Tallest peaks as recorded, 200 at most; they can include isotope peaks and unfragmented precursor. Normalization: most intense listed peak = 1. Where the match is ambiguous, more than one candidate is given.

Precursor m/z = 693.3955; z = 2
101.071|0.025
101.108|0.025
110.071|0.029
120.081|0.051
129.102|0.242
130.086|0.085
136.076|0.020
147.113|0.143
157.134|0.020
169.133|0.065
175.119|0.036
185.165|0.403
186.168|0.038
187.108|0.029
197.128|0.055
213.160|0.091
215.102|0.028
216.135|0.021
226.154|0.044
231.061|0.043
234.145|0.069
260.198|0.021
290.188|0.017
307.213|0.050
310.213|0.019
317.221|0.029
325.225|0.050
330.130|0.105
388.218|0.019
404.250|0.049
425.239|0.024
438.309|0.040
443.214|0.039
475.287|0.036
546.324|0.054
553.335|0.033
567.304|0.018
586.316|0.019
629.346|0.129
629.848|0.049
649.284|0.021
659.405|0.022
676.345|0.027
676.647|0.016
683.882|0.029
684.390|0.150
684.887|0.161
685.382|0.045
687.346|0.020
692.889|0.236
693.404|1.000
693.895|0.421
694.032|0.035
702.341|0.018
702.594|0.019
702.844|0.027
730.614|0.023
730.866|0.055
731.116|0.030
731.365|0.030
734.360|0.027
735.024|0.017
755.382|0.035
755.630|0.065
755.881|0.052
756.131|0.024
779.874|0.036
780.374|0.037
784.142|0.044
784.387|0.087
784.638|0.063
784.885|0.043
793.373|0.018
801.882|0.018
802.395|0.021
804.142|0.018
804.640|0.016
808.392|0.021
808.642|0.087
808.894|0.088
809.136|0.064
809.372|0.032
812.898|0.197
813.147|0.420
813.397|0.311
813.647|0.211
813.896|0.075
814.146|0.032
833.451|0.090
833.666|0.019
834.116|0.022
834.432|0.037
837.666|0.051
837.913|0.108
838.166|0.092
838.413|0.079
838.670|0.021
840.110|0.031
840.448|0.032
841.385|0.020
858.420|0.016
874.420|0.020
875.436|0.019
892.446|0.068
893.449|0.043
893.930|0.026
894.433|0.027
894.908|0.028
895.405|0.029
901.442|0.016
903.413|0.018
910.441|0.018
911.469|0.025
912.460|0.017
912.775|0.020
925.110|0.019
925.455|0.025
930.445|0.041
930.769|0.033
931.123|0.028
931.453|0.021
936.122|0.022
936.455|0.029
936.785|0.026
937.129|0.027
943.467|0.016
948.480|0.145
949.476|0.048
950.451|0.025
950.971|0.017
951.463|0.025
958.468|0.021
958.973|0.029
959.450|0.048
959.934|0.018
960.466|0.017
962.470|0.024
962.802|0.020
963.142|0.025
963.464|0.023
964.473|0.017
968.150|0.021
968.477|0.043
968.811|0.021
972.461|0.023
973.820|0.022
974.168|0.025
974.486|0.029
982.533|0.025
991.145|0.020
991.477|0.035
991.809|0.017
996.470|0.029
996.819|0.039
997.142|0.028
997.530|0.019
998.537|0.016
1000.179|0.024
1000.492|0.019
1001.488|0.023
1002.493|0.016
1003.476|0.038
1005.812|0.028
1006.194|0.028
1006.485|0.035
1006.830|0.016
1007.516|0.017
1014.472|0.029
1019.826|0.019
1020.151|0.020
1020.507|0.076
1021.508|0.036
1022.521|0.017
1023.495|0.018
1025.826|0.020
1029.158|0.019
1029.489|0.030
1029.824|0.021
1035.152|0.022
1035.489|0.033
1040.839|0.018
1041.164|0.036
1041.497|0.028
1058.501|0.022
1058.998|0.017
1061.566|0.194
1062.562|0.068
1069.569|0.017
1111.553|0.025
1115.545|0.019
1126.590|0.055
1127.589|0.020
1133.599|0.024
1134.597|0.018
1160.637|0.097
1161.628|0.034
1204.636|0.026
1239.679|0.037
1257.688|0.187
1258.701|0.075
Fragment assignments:
- y1 +K, 147.113
- y2 +L, 260.198
- y3 +G, 317.221
- y4 +S, 404.250
- y5 +A, 475.287
- y6 +A, 546.324
- y7 +I, 659.405
- y8 +C(pam), 833.451
- y9 +D, 948.480
- y10 +L, 1061.566
- y11 +V, 1160.637
- y12 +P, 1257.688
- y12++, 629.346
- b2 +KP, 226.154
- b3 +V, 325.225
- b4 +L, 438.309
- b5 +D, 553.335
- b9, 982.533
- b10 +S, 1069.569
- b11 +G, 1126.590
- b12 +L, 1239.679
- y1-H2O, 129.102
- y1-NH3, 130.086
- b3-H2O, 307.213
- a1, 101.108
- parent-H2O++, 684.390
- parent-NH3++, 684.887
- internal PVL, 310.213
- internal PVLD, 425.239
- y12++ isotope, 629.848
- parent-NH3++ isotope, 685.382
- y9 isotope, 949.476
- y10 isotope, 1062.562
- b11 isotope, 1127.589
- y12 isotope, 1258.701
Best candidate: KPVLDC(pam)IAASGLK (likely)
Precursor neutral mass: 1384.776 Da

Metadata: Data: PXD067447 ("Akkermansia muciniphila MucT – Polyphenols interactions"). Taxonomy: Akkermansia muciniphila ATCC BAA-835. Recorded for this sample: strain: MucT (ATCC BAA-835); material: cells; medium: basal medium; treatment: vehicle control; time: 12 h. Enzymatic digestion was performed using trypsin. The fragmentation method was HCD, and the measurements were made on Orbitrap Exploris 480.